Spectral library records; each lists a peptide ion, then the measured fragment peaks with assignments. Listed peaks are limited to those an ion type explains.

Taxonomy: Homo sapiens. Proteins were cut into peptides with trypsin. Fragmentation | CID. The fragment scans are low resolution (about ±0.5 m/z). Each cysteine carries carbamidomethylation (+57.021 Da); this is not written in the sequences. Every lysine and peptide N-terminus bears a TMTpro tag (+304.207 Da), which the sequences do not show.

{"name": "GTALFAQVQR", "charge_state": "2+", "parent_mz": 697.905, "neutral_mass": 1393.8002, "mz": [286.1, 334.2, 463.2, 466.7, 534.3, 601.4, 647.3, 688.8, 748.3, 794.4, 795.4, 861.5, 865.4, 932.5, 993.5, 1033.6, 1092.6, 1220.6, 1221.7], "abundance": [16, 46, 22, 18, 34, 27, 89, 100, 39, 41, 17, 27, 42, 64, 48, 36, 43, 39, 19], "assignment": ["y2-NH3", "a1", "b2", "y8²⁺", "b3", "y5", "b4", "precursor-H2O²⁺", "y6", "b5", "b5 isotope", "y7", "b6", "y8", "b7", "y9", "b8", "b9", "b9 isotope"]}
Match probability: 99%

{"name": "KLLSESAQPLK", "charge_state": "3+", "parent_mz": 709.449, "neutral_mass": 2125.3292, "mz": [369.2, 425.8, 451.3, 452.3, 482.3, 564.4, 590.4, 633.9, 660.4, 661.5, 662.5, 669.4, 733.4, 771.5, 772.5, 773.5, 782.2, 789.5, 838.5, 860.6, 947.6, 948.5, 1465.8], "abundance": [3, 4, 19, 5, 9, 6, 12, 13, 13, 100, 41, 24, 81, 4, 9, 4, 4, 5, 6, 5, 6, 4, 3], "assignment": ["b1²⁺", "b2²⁺", "y1", "y1 isotope", "b3²⁺", "y2", "b5²⁺", "b6²⁺", "b7-H2O²⁺", "y3", "y3 isotope", "b7²⁺", "b8²⁺", "y4-H2O", "y4-NH3", "y4-NH3 isotope", "b9²⁺", "y4", "b10²⁺", "y5", "y6", "y6 isotope", "b8"]}
Match probability: 99%

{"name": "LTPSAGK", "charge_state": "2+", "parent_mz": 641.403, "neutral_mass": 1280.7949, "mz": [390.3, 418.3, 419.2, 451.3, 501.3, 508.3, 519.3, 520.2, 579.4, 632.3, 666.4, 703.5, 745.4, 763.5, 764.4, 774.4, 831.5, 864.5, 865.4], "abundance": [18, 55, 5, 8, 3, 16, 74, 5, 8, 22, 5, 4, 2, 100, 16, 9, 4, 56, 10], "assignment": ["a1", "b1", "b1 isotope", "y1", "b2-H2O", "y2", "b2", "b2 isotope", "y3", "precursor-H2O²⁺", "y4", "b4", "y5-H2O", "y5", "y5 isotope", "b5", "b6", "y6", "y6 isotope"]}
Match probability: 99%

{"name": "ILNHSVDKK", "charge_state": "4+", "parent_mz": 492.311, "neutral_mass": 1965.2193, "mz": [391.7, 418.2, 435.2, 451.3, 452.2, 499.8, 549.3, 592.8, 645.4, 646.3], "abundance": [34, 9, 62, 32, 8, 34, 100, 93, 51, 12], "assignment": ["b4²⁺", "b1", "b5²⁺", "y1", "y1 isotope", "y3²⁺", "y4²⁺", "y5²⁺", "b3", "b3 isotope"]}
Match probability: 90%
Alternatives: IINHSVDKK - 10%

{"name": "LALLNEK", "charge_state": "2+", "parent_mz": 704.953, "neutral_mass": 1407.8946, "mz": [390.3, 418.3, 419.4, 451.2, 489.3, 580.3, 602.4, 677.3, 694.4, 695.3, 696.4, 715.4, 807.5, 808.3, 829.5, 920.5, 958.6, 991.5, 992.4], "abundance": [25, 73, 17, 56, 75, 23, 80, 19, 95, 32, 92, 39, 73, 19, 37, 60, 34, 100, 26], "assignment": ["a1", "b1", "b1 isotope", "y1", "b2", "y2", "b3", "y3-NH3", "y3", "y3 isotope", "precursor-H2O²⁺", "b4", "y4", "y4 isotope", "b5", "y5", "b6", "y6", "y6 isotope"]}
Match probability: 99%

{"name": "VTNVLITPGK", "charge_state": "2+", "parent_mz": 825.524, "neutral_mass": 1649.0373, "mz": [404.3, 451.3, 505.2, 508.3, 605.3, 606.3, 619.3, 690.4, 706.4, 707.4, 718.4, 719.3, 813.6, 816.4, 831.5, 832.6, 932.6, 933.6, 944.6, 945.5, 1027.5, 1031.7, 1045.6, 1046.6, 1145.7, 1246.7], "abundance": [13, 11, 4, 4, 100, 15, 14, 7, 59, 10, 39, 5, 11, 10, 17, 4, 27, 7, 57, 14, 8, 4, 55, 17, 3, 13], "assignment": ["b1", "y1", "b2", "y2", "y3", "y3 isotope", "b3", "a4", "y4", "y4 isotope", "b4", "b4 isotope", "b5-H2O", "precursor-H2O²⁺", "b5", "b5 isotope", "y6", "y6 isotope", "b6", "b6 isotope", "b7-H2O", "y7", "b7", "b7 isotope", "y8", "y9"]}
Match probability: 99%